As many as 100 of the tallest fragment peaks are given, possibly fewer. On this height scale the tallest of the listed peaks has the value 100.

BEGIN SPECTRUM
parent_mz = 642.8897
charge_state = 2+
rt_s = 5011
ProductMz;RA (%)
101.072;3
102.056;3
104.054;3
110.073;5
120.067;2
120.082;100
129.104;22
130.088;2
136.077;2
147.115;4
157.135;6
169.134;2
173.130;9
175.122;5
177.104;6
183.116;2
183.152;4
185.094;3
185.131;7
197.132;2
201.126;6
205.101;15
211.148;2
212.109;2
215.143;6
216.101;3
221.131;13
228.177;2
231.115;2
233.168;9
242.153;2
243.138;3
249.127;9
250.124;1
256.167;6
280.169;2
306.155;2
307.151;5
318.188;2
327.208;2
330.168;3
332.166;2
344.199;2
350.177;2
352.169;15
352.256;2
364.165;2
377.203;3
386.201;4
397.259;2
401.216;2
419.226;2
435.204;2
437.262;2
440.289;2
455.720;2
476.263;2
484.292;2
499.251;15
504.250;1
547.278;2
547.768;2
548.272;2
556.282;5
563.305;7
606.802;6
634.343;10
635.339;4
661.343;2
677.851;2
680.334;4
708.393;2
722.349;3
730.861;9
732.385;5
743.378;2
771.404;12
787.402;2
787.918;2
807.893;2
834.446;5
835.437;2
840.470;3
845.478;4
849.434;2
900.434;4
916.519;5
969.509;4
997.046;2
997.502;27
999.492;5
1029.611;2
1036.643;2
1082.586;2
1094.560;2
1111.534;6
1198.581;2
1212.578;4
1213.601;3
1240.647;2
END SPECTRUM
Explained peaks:
- 147.115: y1 +K
- 661.343: y6
- 732.385: y7 +A
- 845.478: y8 +I
- 916.519: y9 +A
- 1029.611: y10 +L
- 185.131: b2 +AL
- 256.167: b3 +A
- 440.289: b5 +LA
- 129.104: y1-H2O
- 130.088: y1-NH3
- 157.135: a2
- 101.072: immonium Q
- 102.056: immonium E
Candidate: ALALAIAQELGSK
Confidence in the match: fairly confident
Next best: nothing close
Modified residues: none | Monoisotopic mass: 1283.7449 Da | Mass error: +15.5 ppm | Explained intensity: 14% | Backbone bonds with an ion: 7 of 12 | Residues whose order the peaks leave open: A1-L2, Q8-S12

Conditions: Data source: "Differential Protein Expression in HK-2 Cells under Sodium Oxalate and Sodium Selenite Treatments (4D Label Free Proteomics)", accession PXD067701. The material is from Homo sapiens. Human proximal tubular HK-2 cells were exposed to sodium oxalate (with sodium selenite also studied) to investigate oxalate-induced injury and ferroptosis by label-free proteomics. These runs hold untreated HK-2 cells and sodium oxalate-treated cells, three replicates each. The sample: strain: HK-2; material: cells; treatment: sodium oxalate. Digest: trypsin. Mass spectrometer: Q Exactive. Fragmentation method: HCD.